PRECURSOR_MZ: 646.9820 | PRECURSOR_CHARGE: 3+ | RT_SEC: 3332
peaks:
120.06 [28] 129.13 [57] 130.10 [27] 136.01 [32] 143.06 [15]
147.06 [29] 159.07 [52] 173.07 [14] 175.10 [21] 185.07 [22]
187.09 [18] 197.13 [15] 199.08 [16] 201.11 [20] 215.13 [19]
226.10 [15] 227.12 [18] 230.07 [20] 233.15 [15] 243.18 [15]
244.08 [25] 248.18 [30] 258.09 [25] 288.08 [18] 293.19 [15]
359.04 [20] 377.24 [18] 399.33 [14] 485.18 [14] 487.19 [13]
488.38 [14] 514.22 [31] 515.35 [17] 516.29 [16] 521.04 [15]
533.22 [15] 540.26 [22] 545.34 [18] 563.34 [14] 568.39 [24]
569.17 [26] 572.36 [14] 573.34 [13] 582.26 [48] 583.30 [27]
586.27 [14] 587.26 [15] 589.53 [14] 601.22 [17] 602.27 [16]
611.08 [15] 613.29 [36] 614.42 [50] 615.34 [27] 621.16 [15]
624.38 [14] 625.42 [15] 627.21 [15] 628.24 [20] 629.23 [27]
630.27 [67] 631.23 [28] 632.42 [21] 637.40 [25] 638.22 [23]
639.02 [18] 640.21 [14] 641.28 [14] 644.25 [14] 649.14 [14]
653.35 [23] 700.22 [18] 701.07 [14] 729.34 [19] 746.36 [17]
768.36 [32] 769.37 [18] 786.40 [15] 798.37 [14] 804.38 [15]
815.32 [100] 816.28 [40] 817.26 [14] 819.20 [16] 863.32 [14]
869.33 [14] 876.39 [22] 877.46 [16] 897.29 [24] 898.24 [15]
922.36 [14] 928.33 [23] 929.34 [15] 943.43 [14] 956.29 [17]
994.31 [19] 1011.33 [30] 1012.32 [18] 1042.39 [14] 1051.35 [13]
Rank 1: LRDEVSDLNEDLYETK
Assignment confidence: 0.99
Competing matches: none in contention
Chemical formula: C82H131N21O33; Calculated mass: 1937.9218 Da; Bonds covered: 11 of 15; Taxon: Exaiptasia diaphana; Observed mass: 1937.924 Da
Annotated peaks:
- 129.13: y1-H2O
- 136.01: imm Y
- 147.06: y1
- 230.07: y2-H2O
- 248.18: y2
- 377.24: y3
- 514.22: b4
- 540.26: y4
- 586.27: b10(2+)
- 613.29: b5
- 653.35: y5
- 700.22: b6 or b12(2+)
- 768.36: y6
- 769.37: y6 isotope
- 815.32: b7
- 816.28: b7 isotope
- 897.29: y7
- 898.24: y7 isotope
- 1011.33: y8
- 1012.32: y8 isotope
- 1042.39: b9

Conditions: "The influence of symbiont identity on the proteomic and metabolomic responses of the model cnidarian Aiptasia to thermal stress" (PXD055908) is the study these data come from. The sample was prepared from Exaiptasia diaphana. Recorded for this sample: material: host tissue fraction (symbionts removed). The digestion used trypsin. Run on Orbitrap Fusion Lumos, fragmented with HCD. MS2 resolution: low (0.5 m/z tolerance).